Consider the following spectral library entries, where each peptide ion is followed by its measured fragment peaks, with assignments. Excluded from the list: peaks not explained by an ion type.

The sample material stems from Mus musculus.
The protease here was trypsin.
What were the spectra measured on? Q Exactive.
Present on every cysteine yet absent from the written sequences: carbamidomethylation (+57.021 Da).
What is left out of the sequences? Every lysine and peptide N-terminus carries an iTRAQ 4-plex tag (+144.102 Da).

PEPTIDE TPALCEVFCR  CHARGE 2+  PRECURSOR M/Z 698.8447
120.081 11 Imm-F
145.108 63 tag ion
158.092 10 y1-NH3
175.119 47 y1
218.162 64 a1
246.157 28 b1
318.123 12 y2-NH3
414.248 11 b3
581.287 20 y4
710.330 11 y5
870.360 23 y6
983.443 19 y7
1054.481 17 y8
1151.533 100 y9
Assignment confidence: 99%

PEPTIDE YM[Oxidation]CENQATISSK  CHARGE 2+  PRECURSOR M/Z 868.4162
145.108 46 tag ion
243.108 9 int NQ
280.178 29 a1
290.080 5 int CE
291.215 62 y1
308.172 39 b1
360.237 8 y2-H2O
378.246 61 y2
391.209 7 b2-CH4SO
404.124 5 int CEN
447.269 6 y3-H2O
455.208 12 b2
465.278 100 y3
551.241 10 b3-CH4SO
578.364 32 y4
661.405 7 y5-H2O
679.411 40 y5
680.282 16 b4-CH4SO
732.436 5 y6-H2O
744.280 9 b4
750.448 27 y6
794.328 23 b5-CH4SO
858.323 14 b5
861.479 7 y7-NH3
878.507 7 y7
922.386 18 b6-CH4SO
975.524 5 y8-NH3
986.380 8 b6
992.544 7 y8
993.420 12 b7-CH4SO
1094.469 6 b8-CH4SO
1281.613 5 y10
Assignment confidence: 99%

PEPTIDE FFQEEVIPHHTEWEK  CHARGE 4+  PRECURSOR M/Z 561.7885
102.055 25 Imm-E
110.071 43 Imm-H
120.081 19 Imm-F
145.108 22 tag ion
159.092 17 Imm-W
207.124 15 int PH-CO
235.119 80 int PH
239.114 10 int HT
241.082 19 int EE-H2O
259.092 8 int EE
275.125 22 int HH
291.215 68 y1
292.178 20 b1
372.177 14 int PHH
402.247 12 y2-H2O
420.257 25 y2
439.246 24 b2
478.242 31 y6-H2O 2+
487.246 35 y6 2+
539.309 13 a3
546.772 15 y7-H2O 2+
555.776 34 y7 2+
567.305 47 b3
595.298 18 y8-H2O 2+
604.303 39 y8 2+
606.337 35 y3
668.353 7 a4
696.348 63 b4
717.369 7 y4-H2O
735.377 24 y4
797.397 9 a5
808.360 10 b5-NH3
818.421 9 y5-H2O
825.391 100 b5
836.428 62 y5
924.461 25 b6
955.475 12 y6-H2O
973.487 66 y6
Assignment confidence: 99%

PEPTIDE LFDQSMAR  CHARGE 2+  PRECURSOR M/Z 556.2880
104.053 5 Imm-M
120.081 7 Imm-F
145.108 51 tag ion
158.093 11 y1-NH3
175.119 47 y1
229.130 13 y2-NH3
230.198 15 a1
246.156 6 y2
258.193 20 b1
360.170 7 y3-NH3
377.197 5 y3
405.261 4 b2
447.202 4 y4-NH3
464.229 13 y4
520.289 41 b3
574.277 11 y5-H2O
575.261 13 y5-NH3
592.288 96 y5
648.348 13 b4
690.293 5 y6-NH3
707.316 32 y6
717.369 13 b5-H2O
735.381 18 b5
837.357 4 y7-NH3
848.411 4 b6-H2O
854.383 100 y7
Assignment confidence: 99%

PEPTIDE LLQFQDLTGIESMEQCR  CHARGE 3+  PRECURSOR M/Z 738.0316
120.081 100 Imm-F
133.043 21 Imm-C(cam)
145.109 32 tag ion
175.119 28 y1
258.193 12 b1
371.278 14 b2
463.208 17 y3
499.336 57 b3
592.251 22 y4
646.405 20 b4
723.292 14 y5
774.466 16 b5
810.324 44 y6
889.490 64 b6
939.366 44 y7
1109.466 23 y9
1210.518 11 y10
Assignment confidence: 99%

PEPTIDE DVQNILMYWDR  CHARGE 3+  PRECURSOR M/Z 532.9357
101.071 9 Imm-Q
136.076 55 Imm-Y
145.109 38 tag ion
158.092 9 y1-NH3
159.092 42 Imm-W
175.119 81 y1
232.140 8 a1
260.136 12 b1
273.120 9 y2-NH3
359.204 15 b2
459.199 9 y3-NH3
459.269 9 a3
469.253 17 b3-H2O
476.225 20 y3
487.263 51 b3
573.311 13 a4
601.304 100 b4
639.288 40 y4
714.393 32 b5
770.329 66 y5
883.412 40 y6
Assignment confidence: 99%